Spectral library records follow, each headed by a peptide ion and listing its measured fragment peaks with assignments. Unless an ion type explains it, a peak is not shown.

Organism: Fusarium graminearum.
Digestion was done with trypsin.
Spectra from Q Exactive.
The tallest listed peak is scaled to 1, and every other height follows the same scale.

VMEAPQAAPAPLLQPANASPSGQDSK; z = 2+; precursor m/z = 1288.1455
226.119;0.29[internal-PQ] 231.116;0.07[b2] 297.157;0.40[internal-APQ] 332.129;0.08[internal-MEA] 360.161;0.09[b3]
368.194;0.42[internal-APQA] 431.196;0.08[b4] 452.287;0.07[internal-PLLQ] 485.200;0.07[internal-PSGQD] 536.285;0.11[internal-PQAAPA]
620.378;0.16[internal-PAPLLQ] 701.316;0.06[y7-NH3] 718.338;0.55[y7] 727.342;0.19[b7] 798.384;0.31[b8]
805.365;0.21[y8] 876.395;0.10[y9] 966.470;0.08[b10] 990.441;0.14[y10] 1073.061;0.16[y22++]
1141.526;0.07[y12-NH3] 1158.542;1.00[y12] 1269.573;0.20[y13-NH3] 1399.688;0.13[y14] 1609.828;0.39[y16]
1760.912;0.10[y18-NH3] 1777.913;0.90[y18] 1848.970;0.12[y19] 1919.970;0.06[y20]
Probability correct: 99%

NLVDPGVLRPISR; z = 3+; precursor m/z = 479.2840
155.082;0.02[internal-PG] 175.119;0.04[y1] 200.140;0.22[a2] 228.135;0.05[b2] 254.150;0.01[internal-PGV]
327.203;0.01[b3] 449.286;0.02[y8++] 472.290;0.03[y4] 488.808;0.02[y9-H2O++] 489.301;0.07[y9-NH3++]
497.813;1.00[y9++] 555.327;0.04[y10++] 604.860;0.08[y11++] 611.367;0.01[y5-NH3] 724.448;0.02[y6-NH3]
880.537;0.02[y8-NH3]
Probability correct: 99%

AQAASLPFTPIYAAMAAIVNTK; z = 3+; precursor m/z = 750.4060
183.077;0.20[b2-NH3] 183.150;0.46[internal-LP-CO] 200.103;0.89[b2] 211.144;0.34[internal-LP] 217.134;0.26[internal-PF-CO]
235.109;0.19[internal-YA] 245.129;0.37[internal-PF] 248.159;0.19[y2] 271.142;0.60[b3] 274.123;0.33[internal-AAM]
328.165;0.33[internal-PFT-H2O] 342.176;0.20[b4] 346.178;0.58[internal-PFT] 362.204;0.85[y3] 374.209;0.28[internal-PIY]
445.246;0.35[internal-SLPF] 461.274;0.95[y4] 524.285;0.38[b6-H2O] 542.295;0.58[b6] 556.312;0.22[internal-PFTPI]
574.355;0.41[y5] 645.390;1.00[y6] 716.431;0.83[y7] 719.378;0.23[internal-PFTPIY] 847.472;0.52[y8]
918.509;0.54[y9] 989.548;0.45[y10] 1152.604;0.64[y11] 1362.740;0.34[y13]
Probability correct: 99%

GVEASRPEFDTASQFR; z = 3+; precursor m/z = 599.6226
129.103;0.67[a2] 157.098;0.22[b2] 173.092;0.04[internal-TA] 175.119;0.10[y1] 286.139;0.04[b3]
315.178;0.04[internal-ASR] 322.189;0.05[y2] 444.220;0.05[internal-EASR] 537.278;0.18[y4] 590.279;0.02[y10-H2O++]
608.316;0.13[y5] 709.365;0.20[y6] 720.847;0.18[y12++] 721.348;0.20[y12++ M+1] 747.367;0.03[y13-H2O++]
747.863;0.06[y13-NH3++] 756.368;0.33[y13++] 756.871;0.46[y13++ M+1] 803.371;0.06[b15-NH3++] 811.886;0.15[b15++]
812.386;0.29[b15++ M+1] 820.889;0.64[y14++] 821.390;1.00[y14++ M+1] 824.385;0.09[y7] 826.406;0.03[b8]
971.458;0.06[y8] 972.457;0.06[y8 M+1] 1088.508;0.03[b10] 1197.557;0.15[y10]
Probability correct: 99%

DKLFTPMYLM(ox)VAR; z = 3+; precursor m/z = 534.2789
120.081;0.21[imm. F] 136.076;1.00[imm. Y] 175.120;0.28[y1] 201.106;0.21[internal-PM-CO] 226.119;0.13[b2-H2O]
229.101;0.15[internal-PM] 229.129;0.11[y2-NH3] 244.130;0.11[b2] 246.157;0.15[y2] 249.124;0.14[internal-FT]
303.176;0.13[y5++] 339.203;0.11[b3-H2O] 345.225;0.32[y3] 428.263;0.69[y4-CH4SO] 492.262;0.63[y4]
504.281;0.14[b4] 541.348;0.77[y5-CH4SO] 587.320;0.37[b5-H2O] 605.334;0.95[b5] 704.411;0.86[y6-CH4SO]
768.411;0.61[y6] 815.414;0.13[b7-H2O] 833.426;0.18[b7] 899.452;0.12[y7] 932.500;0.14[y8-CH4SO]
996.497;0.12[b8]
Probability correct: 99%